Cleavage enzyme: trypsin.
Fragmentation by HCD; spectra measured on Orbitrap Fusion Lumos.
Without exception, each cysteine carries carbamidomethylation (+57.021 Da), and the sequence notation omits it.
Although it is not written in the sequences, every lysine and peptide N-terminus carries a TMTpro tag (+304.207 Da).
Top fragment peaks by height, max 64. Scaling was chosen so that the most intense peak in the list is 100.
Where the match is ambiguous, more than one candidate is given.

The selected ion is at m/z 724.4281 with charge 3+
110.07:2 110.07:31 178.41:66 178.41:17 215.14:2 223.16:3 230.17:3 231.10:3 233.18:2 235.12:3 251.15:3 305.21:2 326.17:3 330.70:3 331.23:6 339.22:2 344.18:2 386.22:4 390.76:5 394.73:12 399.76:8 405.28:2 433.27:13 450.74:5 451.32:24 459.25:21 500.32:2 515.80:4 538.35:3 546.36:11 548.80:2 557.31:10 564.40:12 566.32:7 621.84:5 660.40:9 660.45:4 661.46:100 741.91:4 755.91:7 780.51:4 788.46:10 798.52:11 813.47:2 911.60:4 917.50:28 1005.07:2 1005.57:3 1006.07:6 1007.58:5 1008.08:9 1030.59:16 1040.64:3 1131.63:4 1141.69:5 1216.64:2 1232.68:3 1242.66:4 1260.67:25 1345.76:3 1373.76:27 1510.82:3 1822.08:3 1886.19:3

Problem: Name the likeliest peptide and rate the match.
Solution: {"QINQEITELHPLK": "99%"}

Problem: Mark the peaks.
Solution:
  451.32 y1
  564.40 y2
  661.46 y3
  331.23 y3++
  798.52 y4
  399.76 y4++
  911.60 y5
  1040.64 y6
  1141.69 y7
  813.47 y11++
  433.27 b1
  546.36 b2
  660.40 b3
  788.46 b4
  917.50 b5
  1030.59 b6
  1131.63 b7
  1260.67 b8
  1373.76 b9
  1510.82 b10
  755.91 b10++
  780.51 y4-H2O
  1242.66 b8-H2O
  405.28 a1
  1232.68 a8
  1345.76 a9
  215.14 int(IT)
  223.16 int(LH-CO)
  231.10 int(TE)
  235.12 int(HP)
  251.15 int(LH)
  326.17 int(EIT-H2O)
  344.18 int(EIT)
  110.07 H immonium
  305.21 cleaved tag

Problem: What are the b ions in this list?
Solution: b1, b2, b3, b4, b5, b6, b7, b8, b9 and b10.

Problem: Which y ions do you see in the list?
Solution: y1, y2, y3, y4, y5, y6, y7 and y11.

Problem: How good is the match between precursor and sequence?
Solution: With a calculated m/z of 724.4275, the error comes to +0.8 ppm.

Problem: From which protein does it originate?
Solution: Golgin subfamily B member 1 (GOLGB1, Q14789), residues 2906 to 2918.